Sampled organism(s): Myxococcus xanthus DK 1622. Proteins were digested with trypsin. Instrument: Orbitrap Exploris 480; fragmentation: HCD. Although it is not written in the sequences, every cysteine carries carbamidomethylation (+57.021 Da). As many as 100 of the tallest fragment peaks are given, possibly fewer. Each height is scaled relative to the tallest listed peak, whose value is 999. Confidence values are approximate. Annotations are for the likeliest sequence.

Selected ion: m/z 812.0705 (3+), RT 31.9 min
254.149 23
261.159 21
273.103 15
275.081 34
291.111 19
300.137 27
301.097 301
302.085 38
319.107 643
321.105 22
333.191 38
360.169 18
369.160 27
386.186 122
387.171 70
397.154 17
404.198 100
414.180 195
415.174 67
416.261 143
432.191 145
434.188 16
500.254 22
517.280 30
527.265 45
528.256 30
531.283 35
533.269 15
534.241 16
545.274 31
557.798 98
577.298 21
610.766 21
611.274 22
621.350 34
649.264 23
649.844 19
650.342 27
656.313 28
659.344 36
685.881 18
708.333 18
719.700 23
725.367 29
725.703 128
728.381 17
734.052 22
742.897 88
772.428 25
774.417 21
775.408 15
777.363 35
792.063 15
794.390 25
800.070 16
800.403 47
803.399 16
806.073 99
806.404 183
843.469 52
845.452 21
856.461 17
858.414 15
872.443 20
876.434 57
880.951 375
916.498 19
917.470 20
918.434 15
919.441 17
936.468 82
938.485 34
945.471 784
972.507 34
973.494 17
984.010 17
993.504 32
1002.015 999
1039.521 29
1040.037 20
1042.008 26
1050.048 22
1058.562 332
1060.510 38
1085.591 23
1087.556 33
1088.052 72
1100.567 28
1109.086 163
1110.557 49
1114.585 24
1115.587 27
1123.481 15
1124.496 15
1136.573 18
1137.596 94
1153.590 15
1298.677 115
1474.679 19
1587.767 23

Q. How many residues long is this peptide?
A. 21 residues in total.

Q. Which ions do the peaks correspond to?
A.
291.111	a3
301.097	b3-H2O
319.107	b3
404.198	a4
414.180	b4-H2O
416.261	y4
432.191	b4
517.280	a5
527.265	b5-H2O
531.283	y5
545.274	b5
621.350	y11++
656.313	b6-H2O
659.344	y6
685.881	y12++
742.897	y13++
772.428	y7
806.073	precursor-H2O+++
806.404	precursor-NH3+++
843.469	y8
872.443	y15-NH3++
880.951	y15++
936.468	y16-H2O++
945.471	y16++
972.507	y9
993.504	y17-NH3++
1002.015	y17++
1050.048	y18-NH3++
1058.562	y18++
1085.591	y10
1100.567	y19-NH3++
1109.086	y19++
1137.596	y20++

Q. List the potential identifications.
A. CGTIIEFENERIEALQDAVAR
Assignment confidence: 99%
Could also be: none close

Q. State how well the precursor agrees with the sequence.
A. Since the calculated m/z is 812.0726, the error works out to -2.5 ppm.